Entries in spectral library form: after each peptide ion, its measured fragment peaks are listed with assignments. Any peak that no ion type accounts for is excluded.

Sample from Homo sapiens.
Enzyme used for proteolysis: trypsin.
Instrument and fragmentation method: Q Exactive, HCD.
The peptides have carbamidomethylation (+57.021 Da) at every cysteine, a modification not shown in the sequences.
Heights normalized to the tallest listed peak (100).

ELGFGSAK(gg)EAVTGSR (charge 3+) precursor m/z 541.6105
102.056 19 a1
120.081 100 immonium F
143.118 9 LG-CO internal
159.077 6 SA internal
171.113 7 LG internal
173.129 8 VT-CO internal
175.119 22 y1
177.103 26 GF-CO internal
201.124 7 VT internal
205.098 7 GF internal
215.139 62 a2
225.124 21 b2-H2O
243.134 9 b2
262.119 6 GFG internal
319.173 24 y3
372.189 8 K(gg)E internal
401.219 14 SAK(gg) internal
420.221 71 y4
429.212 9 b4-H2O
443.227 9 AK(gg)E internal
481.258 8 y8^2
486.236 7 b5-H2O
519.290 40 y5
560.293 6 y10^2
590.328 31 y6
719.369 33 y7
961.508 7 y8
Confidence: near certain, 99%

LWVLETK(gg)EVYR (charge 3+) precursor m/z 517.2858
102.056 10 immonium E
136.076 33 immonium Y
159.092 45 immonium W
175.119 55 y1
185.165 100 VL-CO internal
213.160 54 VL internal
215.140 24 LE-CO internal
243.134 21 LE internal
258.160 53 WV-CO internal
272.176 93 a2
286.156 22 WV internal
300.171 86 b2
321.157 11 y2-NH3
338.183 46 y2
399.241 15 b3
404.720 7 y5^2
437.252 39 y3
446.239 7 y6-H2O^2
455.247 17 y6^2
473.241 9 ETK(gg) internal
510.760 13 y7-H2O^2
566.295 69 y4
576.309 6 y8^2
808.432 19 y5
909.482 44 y6
1020.511 10 y7-H2O
1038.525 44 y7
1151.611 23 y8
Confidence: near certain, 99%

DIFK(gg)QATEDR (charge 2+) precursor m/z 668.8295
102.056 6 immonium E
120.081 67 immonium F
158.093 6 y1-NH3
175.119 46 y1
201.124 100 a2
229.119 39 b2
290.146 29 y2
371.206 9 K(gg)Q internal
390.214 15 FK(gg) internal
419.190 13 y3
442.243 7 K(gg)QA internal
481.240 17 y7^2
520.238 37 y4
545.769 6 y8-H2O^2
554.775 39 y8^2
591.273 57 y5
618.326 6 b4
701.325 19 y6-H2O
719.334 84 y6
961.473 32 y7
1108.541 23 y8
Confidence: near certain, 99%

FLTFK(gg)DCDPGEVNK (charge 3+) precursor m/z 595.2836
120.081 100 immonium F
129.103 21 y1-H2O
130.087 8 y1-NH3
147.113 12 y1
155.082 3 PG internal
201.123 2 EV-CO internal
229.118 3 EV internal
233.165 56 a2
243.146 4 y2-H2O
244.129 7 y2-NH3
261.158 25 b2
276.065 3 DC internal
284.125 8 PGE internal
322.174 9 y6^2
344.197 3 b3-H2O
358.171 4 K(gg)D internal
360.225 10 y3
383.193 7 PGEV internal
491.262 8 b4-H2O
497.237 3 PGEVN internal
546.289 6 y5
625.334 3 y6-H2O
633.232 6 K(gg)DCD internal
638.285 4 y10^2
643.343 45 y6
918.406 2 y8
1033.427 6 y9
Confidence: near certain, 99%